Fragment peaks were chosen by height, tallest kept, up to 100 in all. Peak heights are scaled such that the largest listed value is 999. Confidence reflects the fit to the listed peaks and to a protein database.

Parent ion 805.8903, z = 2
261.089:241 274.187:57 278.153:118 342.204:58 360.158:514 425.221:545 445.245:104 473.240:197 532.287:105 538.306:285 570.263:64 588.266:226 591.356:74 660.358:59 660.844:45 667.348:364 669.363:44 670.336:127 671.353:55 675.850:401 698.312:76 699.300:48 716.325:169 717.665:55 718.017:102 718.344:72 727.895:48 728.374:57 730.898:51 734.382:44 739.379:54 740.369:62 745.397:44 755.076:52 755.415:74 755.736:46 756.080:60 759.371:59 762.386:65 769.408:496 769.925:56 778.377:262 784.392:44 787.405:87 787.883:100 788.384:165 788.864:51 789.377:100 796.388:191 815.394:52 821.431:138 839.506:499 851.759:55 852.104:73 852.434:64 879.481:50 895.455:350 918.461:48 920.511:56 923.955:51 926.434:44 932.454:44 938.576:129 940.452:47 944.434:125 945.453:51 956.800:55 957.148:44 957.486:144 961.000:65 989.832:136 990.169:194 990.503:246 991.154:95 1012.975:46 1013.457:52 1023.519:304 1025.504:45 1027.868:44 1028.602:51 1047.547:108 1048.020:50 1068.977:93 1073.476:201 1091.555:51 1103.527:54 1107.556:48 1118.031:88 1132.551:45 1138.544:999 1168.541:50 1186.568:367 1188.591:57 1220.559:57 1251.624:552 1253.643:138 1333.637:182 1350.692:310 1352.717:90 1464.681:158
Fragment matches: y2 278.153; y3 425.221; y4 538.306; y5 667.348; y6 796.388; y7 895.455; y8 1023.519; y9 1138.544; y10 1251.624; y11 1350.692; y11^2 675.850; y12^2 740.369; b2 261.089; b3 360.158; b4 473.240; b5 588.266; b6 716.325; b7 815.394; b8 944.434; b9 1073.476; b10 1186.568; b11 1333.637; b12 1464.681; y6-H2O 778.377; b5-H2O 570.263; b6-H2O 698.312; b6-NH3 699.300; b8-H2O 926.434; b10-H2O 1168.541; a4 445.245; a7 787.405
Peptide: MQ(deam)VLDQVEQ(deam)LFMK
Est. probability: 0.98
Other possibilities: nothing close
Modifications: deamidation on Q2 and deamidation on Q9; Theoretical neutral mass: 1609.7732 Da; Explained intensity: 56%; Cleavages seen: 12 of 12; Order not fixed by the main ion series: none

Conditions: Proteolysis was carried out with trypsin. MS instrument: LTQ Orbitrap Velos | fragmentation: CID.